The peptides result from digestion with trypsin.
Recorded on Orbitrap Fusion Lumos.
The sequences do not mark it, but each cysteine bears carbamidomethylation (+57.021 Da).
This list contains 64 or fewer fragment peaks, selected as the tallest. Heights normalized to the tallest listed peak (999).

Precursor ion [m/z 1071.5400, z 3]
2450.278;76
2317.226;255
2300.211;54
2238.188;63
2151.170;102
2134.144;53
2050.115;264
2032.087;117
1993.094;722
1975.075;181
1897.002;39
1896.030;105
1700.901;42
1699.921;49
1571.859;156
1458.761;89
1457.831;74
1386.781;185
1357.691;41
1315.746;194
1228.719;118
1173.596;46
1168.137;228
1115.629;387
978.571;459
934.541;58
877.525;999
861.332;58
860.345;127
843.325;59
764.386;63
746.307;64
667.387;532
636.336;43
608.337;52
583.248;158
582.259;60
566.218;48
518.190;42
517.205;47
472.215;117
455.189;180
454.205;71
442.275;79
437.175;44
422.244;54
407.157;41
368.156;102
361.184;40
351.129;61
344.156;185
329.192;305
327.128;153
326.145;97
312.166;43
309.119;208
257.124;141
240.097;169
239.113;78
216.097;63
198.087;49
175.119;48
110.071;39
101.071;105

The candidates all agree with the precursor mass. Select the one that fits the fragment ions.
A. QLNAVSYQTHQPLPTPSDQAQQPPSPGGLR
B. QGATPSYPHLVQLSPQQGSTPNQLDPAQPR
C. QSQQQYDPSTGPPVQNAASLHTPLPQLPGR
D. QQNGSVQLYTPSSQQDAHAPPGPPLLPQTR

Choice C, QSQQQYDPSTGPPVQNAASLHTPLPQLPGR.

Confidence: 99%
Assignments: 101.071 (a1); 110.071 (imm. H); 175.119 (y1); 198.087 (b2-H2O); 216.097 (b2); 239.113 (HT internal); 257.124 (QQ internal); 312.166 (y3-NH3); 326.145 (b3-H2O); 327.128 (b3-NH3); 329.192 (y3); 344.156 (b3); 407.157 (QYD internal); 442.275 (y4); 454.205 (b4-H2O); 455.189 (b4-NH3); 472.215 (b4); 582.259 (b5-H2O); 583.248 (b5-NH3); 667.387 (y6); 746.307 (b6-NH3); 860.345 (b7-H2O); 861.332 (b7-NH3); 877.525 (y8); 978.571 (y9); 1115.629 (y10); 1168.137 (y23++); 1228.719 (y11); 1315.746 (y12); 1386.781 (y13); 1457.831 (y14); 1571.859 (y15); 1699.921 (y16); 1896.030 (y18); 1975.075 (y19-H2O); 1993.094 (y19); 2050.115 (y20); 2134.144 (y21-NH3); 2151.170 (y21); 2238.188 (y22); 2317.226 (y23-H2O); 2450.278 (y24)